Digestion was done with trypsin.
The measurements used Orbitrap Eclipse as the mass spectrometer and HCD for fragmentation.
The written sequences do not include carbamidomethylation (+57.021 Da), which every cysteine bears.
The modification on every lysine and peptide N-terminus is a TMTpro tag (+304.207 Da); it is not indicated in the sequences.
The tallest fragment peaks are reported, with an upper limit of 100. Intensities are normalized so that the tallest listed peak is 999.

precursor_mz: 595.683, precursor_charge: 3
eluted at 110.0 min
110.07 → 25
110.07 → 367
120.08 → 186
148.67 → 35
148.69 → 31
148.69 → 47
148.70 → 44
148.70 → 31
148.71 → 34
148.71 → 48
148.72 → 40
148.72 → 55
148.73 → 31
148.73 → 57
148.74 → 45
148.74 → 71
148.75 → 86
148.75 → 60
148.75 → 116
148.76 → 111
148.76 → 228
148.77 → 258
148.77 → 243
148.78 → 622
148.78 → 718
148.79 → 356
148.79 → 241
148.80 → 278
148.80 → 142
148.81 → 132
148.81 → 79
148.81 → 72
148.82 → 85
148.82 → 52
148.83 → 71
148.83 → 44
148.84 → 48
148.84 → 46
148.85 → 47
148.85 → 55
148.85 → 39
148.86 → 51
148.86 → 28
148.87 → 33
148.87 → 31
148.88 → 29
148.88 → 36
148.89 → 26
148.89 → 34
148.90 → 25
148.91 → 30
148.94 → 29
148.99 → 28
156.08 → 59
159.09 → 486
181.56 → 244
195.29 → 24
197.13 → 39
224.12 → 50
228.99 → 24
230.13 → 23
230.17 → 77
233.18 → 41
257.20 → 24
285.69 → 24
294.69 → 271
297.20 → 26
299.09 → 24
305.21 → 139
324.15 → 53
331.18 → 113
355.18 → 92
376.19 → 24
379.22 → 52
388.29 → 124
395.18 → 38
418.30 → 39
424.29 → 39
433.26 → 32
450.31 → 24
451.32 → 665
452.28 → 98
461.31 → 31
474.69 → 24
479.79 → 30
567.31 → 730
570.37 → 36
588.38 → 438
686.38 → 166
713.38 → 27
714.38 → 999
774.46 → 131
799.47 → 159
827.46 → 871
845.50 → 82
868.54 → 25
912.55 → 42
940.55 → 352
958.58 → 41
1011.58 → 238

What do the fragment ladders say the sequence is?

A neutral mass of 1784.027 Da follows from the precursor at m/z 595.683 with charge 3+.

y-ion series, C-terminus onward, starting at 19.018 (water plus a proton):
y1 451.32: +432.30 = K(+304.21)
y2 588.38: +137.06 = H
y3 774.46: +186.08 = W
y4 845.50: +71.04 = A
y5 958.58: +113.08 = L/I
The last y ion falls 826.45 short of MH+, which corresponds to a stretch that the mass alone does not identify

b series from the N-terminal end, starting value H+ (1.007):
b1 452.28: +451.27 = F with the terminal +304.21
b2 567.31: +115.03 = D
b3 714.38: +147.07 = F
b4 827.46: +113.08 = L/I
b5 940.55: +113.09 = L/I
b6 1011.58: +71.03 = A
Interval from the last b ion to the full peptide (MH+ less H2O): 755.44 = a stretch that the mass alone does not identify

FDFLLAWHK, calculated mass 1784.027 Da, is the peptide that was matched. The ladders do not distinguish L from I.

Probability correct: 99%
Fragment ions: 110.07: imm H, 120.08: imm F, 159.09: imm W, 294.69: y(2)++, 305.21: cleaved tag, 324.15: int(WH), 376.19: int(DFL), 379.22: y(3)-NH3++, 395.18: int(AWH), 424.29: a(1), 451.32: y(1), 452.28: b(1), 479.79: y(5)++, 567.31: b(2), 570.37: y(2)-H2O, 588.38: y(2), 686.38: a(3), 714.38: b(3), 774.46: y(3), 799.47: a(4), 827.46: b(4), 845.50: y(4), 912.55: a(5), 940.55: b(5), 958.58: y(5), 1011.58: b(6)